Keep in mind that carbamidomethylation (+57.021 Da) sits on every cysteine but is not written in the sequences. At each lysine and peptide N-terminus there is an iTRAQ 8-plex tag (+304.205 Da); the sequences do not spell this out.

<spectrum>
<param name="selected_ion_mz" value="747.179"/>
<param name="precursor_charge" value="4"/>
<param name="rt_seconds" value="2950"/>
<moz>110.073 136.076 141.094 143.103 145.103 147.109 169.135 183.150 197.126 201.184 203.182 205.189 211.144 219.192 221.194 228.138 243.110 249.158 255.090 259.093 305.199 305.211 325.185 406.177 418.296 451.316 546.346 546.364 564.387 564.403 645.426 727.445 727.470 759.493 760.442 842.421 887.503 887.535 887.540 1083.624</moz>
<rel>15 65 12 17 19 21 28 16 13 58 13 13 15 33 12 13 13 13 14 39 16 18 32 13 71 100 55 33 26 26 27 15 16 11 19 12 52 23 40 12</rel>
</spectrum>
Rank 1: LQVNQPVAGNYYPINLGIYLK (prob. 90%)
Molecular formula: C126[13C]14H221N33[15N]2O36
Cleavages seen: 7 of 20
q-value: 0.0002
Measured neutral mass: 2984.687 Da
Order not fixed by the main ion series: N4-Q5, P6-I18
Marked peaks:
136.076 imm(Y)
243.110 AGN internal
305.211 cleaved tag
418.296 b1
451.316 y1
546.346 b2
564.403 y2
645.426 b3
727.470 y3
887.535 b5

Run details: The specimen is from Arachis hypogaea. The sample: run type: fraction series; material: shell; extract: high-pH reversed-phase peptide fraction; itraq channels: mixed treatment conditions. Digested with trypsin. Spectrometer: TripleTOF 5600.